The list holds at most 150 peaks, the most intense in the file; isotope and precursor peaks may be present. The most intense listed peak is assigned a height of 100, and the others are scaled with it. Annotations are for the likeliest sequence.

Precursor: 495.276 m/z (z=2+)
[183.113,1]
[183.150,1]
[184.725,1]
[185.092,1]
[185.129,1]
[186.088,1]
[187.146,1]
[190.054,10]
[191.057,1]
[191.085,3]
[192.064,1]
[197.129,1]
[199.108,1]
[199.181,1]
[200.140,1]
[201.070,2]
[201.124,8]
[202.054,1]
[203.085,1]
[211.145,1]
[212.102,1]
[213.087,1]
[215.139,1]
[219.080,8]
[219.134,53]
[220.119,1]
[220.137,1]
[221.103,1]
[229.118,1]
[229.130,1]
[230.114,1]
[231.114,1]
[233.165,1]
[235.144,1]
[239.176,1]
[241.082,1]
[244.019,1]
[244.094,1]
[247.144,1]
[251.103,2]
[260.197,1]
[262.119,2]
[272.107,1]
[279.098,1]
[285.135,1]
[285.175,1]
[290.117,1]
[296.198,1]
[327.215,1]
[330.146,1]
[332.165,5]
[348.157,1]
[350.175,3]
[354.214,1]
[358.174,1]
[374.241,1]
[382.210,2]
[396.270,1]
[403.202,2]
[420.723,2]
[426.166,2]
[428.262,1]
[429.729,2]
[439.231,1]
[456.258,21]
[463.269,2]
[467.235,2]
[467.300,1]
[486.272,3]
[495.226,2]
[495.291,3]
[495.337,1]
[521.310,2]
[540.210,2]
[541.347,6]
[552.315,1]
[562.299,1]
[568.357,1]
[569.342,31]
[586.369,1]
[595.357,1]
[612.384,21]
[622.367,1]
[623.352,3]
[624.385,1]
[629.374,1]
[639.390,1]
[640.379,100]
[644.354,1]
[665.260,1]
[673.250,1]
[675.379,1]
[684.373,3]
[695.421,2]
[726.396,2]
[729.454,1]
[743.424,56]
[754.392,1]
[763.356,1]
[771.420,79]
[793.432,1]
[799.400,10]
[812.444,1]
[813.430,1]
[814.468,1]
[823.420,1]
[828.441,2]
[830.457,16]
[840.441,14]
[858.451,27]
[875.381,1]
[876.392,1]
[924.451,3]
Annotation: 185.13 int IA | 191.09 int MS-CO | 201.07 int MS-H2O | 201.12 y2-H2O | 203.09 int AM | 219.08 int MS | 219.13 y2 | 220.12 b4-NH3^2 | 220.14 y2 13C | 272.11 int AMS-H2O | 285.18 b5^2 | 290.12 int AMS | 327.22 b3 | 332.17 y3-H2O | 350.18 y3 | 403.20 y4-H2O | 420.72 b8-H2O^2 | 428.26 a4 | 429.73 b8^2 | 439.23 b4-NH3 | 456.26 b4 | 486.27 p-H2O^2 | 541.35 a5 | 552.32 b5-NH3 | 569.34 b5 | 612.38 a6 | 622.37 b6-H2O | 623.35 b6-NH3 | 640.38 b6 | 743.42 a7 | 754.39 b7-NH3 | 771.42 b7 | 830.46 a8 | 840.44 b8-H2O | 858.45 b8
Sequences that fit:
* RGLEIAMSL | 99%
Mods: none
Molecular formula: C42H76N12O13S
Intensity explained: 83%
Backbone bonds with an ion: 6 of 8
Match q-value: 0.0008
Taxon: Saccharomyces cerevisiae
Neutral mass: 988.537 Da

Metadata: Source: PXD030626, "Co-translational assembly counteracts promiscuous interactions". The sample was sourced from Saccharomyces cerevisiae. Recorded for this sample: material: affinity pull-down eluate. Digestion: trypsin. Which instrument? Orbitrap Fusion Lumos. Peaks come from MaxQuant's processed lists, in which most multiply charged fragments are given as 1+.